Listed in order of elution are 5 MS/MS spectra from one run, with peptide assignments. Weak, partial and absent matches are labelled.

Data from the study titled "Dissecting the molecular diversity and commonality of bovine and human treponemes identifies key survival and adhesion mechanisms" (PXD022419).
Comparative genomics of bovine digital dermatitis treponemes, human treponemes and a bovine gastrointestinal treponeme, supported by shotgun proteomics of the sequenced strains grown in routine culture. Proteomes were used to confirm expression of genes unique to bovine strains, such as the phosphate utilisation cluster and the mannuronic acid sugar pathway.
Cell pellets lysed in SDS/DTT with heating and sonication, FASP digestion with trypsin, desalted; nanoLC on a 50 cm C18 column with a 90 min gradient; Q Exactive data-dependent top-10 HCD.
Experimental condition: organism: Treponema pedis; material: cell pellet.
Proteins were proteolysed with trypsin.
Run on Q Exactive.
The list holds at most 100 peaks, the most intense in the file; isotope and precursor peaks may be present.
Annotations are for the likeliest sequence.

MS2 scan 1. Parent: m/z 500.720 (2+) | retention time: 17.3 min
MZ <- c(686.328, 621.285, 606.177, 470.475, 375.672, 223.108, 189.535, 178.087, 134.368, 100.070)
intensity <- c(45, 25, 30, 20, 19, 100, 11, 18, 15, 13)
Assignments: 223.108 is a2; 375.672 is y6++; 621.285 is y5
Possible sequences:
- SYEDDMLK (55%)
Precursor neutral mass: 999.425 Da

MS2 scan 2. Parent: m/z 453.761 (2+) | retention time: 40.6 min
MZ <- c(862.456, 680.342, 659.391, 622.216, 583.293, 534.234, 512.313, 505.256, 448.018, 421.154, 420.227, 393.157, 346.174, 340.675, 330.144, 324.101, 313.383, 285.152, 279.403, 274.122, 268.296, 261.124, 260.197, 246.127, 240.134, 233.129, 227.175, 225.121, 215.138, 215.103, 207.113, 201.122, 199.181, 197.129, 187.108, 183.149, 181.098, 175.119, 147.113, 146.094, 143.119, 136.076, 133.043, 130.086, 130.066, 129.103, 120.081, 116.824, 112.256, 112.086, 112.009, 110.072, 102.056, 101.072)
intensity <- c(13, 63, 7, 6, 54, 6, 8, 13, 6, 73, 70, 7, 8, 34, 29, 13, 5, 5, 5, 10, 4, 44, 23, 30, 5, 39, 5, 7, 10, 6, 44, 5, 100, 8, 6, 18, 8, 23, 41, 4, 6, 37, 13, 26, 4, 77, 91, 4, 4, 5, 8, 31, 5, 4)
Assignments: 129.103 is y1-H2O; 130.086 is y1-NH3; 133.043 is imm(C(cam)); 136.076 is imm(Y); 147.113 is y1; 199.181 is a2; 227.175 is b2; 260.197 is y2; 340.675 is y5++; 420.227 is y3; 421.154 is PYC[Carbamidomethyl] internal; 534.234 is LPYC[Carbamidomethyl] internal; 583.293 is y4; 680.342 is y5
Possible sequences:
- LLPYC[Carbamidomethyl]LK (90%)
Share of listed intensity explained: 53% | Source protein: Ribulose-phosphate 3-epimerase (rpe, S5ZZF0) | Residues: 150-156 | Precursor neutral mass: 905.507 Da

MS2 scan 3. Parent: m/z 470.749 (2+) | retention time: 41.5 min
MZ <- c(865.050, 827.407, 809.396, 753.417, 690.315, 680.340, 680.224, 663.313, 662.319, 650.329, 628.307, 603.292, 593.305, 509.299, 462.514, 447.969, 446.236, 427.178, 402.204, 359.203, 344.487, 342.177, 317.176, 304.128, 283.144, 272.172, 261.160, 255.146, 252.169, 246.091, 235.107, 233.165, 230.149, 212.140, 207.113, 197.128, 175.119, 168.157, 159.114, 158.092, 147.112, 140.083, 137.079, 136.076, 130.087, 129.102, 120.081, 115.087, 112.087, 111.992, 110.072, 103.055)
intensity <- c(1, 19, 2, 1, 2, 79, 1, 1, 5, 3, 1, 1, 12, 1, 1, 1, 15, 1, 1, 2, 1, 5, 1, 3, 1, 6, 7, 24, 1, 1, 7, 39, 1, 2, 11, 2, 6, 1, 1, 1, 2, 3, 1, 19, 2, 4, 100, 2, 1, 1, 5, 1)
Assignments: 112.087 is imm(R-NH3); 120.081 is imm(F); 158.092 is y1-NH3; 175.119 is y1; 207.113 is FS-CO internal; 233.165 is a2; 235.107 is FS internal; 255.146 is y2-NH3; 261.160 is b2; 272.172 is y2; 342.177 is y3-NH3; 359.203 is y3; 446.236 is y4; 593.305 is y5; 663.313 is y6-NH3; 680.340 is y6; 809.396 is y7-H2O; 827.407 is y7
Possible sequences:
- LFSFSSPR (99%)
Share of listed intensity explained: 82% | Source protein: ATP-dependent zinc metalloprotease FtsH (sH, S6A269) | Residues: 107-114 | Precursor neutral mass: 939.483 Da

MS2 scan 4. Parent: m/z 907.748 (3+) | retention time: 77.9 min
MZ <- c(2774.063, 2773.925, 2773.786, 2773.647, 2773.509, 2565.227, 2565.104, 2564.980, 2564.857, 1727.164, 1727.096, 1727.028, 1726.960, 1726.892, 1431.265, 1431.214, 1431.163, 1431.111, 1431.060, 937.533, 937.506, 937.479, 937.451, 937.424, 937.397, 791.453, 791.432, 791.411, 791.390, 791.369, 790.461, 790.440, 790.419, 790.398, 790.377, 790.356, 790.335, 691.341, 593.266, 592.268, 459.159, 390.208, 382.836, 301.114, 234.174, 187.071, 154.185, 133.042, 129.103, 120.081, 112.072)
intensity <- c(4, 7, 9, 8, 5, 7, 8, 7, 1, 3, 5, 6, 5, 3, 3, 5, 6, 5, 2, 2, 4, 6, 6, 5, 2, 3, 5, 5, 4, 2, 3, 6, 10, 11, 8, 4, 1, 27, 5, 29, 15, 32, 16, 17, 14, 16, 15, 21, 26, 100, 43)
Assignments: 120.081 is imm(F); 133.042 is imm(C(cam)); 187.071 is b2; 301.114 is ADN internal; 390.208 is y3; 592.268 is y5; 593.266 is y5 iso1; 691.341 is y6; 790.398 is y7; 937.479 is y8
Possible sequences:
- DADNAEWFDKITAC[Carbamidomethyl]FFVVSDTNR (90%)
Share of listed intensity explained: 47% | Source protein: Lipoprotein (TPE_0850, S6A389) | Residues: 270-292 | Precursor neutral mass: 2720.222 Da

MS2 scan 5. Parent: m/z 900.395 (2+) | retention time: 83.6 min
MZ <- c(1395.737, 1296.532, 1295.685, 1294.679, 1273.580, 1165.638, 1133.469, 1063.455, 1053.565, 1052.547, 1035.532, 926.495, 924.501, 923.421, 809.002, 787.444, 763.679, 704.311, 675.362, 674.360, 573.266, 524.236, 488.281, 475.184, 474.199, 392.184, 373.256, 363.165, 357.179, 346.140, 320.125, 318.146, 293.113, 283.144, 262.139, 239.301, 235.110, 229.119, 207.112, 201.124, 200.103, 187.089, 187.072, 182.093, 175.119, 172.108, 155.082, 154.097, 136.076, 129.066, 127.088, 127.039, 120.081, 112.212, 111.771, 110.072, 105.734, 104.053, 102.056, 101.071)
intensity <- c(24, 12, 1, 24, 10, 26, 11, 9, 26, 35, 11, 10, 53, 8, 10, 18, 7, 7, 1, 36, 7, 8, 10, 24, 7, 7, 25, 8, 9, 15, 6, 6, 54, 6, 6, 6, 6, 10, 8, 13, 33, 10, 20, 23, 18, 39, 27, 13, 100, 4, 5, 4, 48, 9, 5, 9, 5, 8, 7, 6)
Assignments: 102.056 is imm(E); 120.081 is imm(F); 136.076 is imm(Y); 187.072 is b2; 262.139 is y2; 357.179 is b4; 392.184 is y3-NH3; 524.236 is y4; 1133.469 is y9; 1296.532 is y10
Possible sequences:
- DAIGFYADFFEDFDK (75%)
Precursor neutral mass: 1798.775 Da
Probable second peptide in the scan: QAYEVMMSSFETEIQHLWDVVR [z=3] - 175.119 is y1; 200.103 is b2; 363.165 is b3; 373.256 is y3; 488.281 is y4; 674.360 is y5; 787.444 is y6; 924.501 is y7; 1395.737 is y11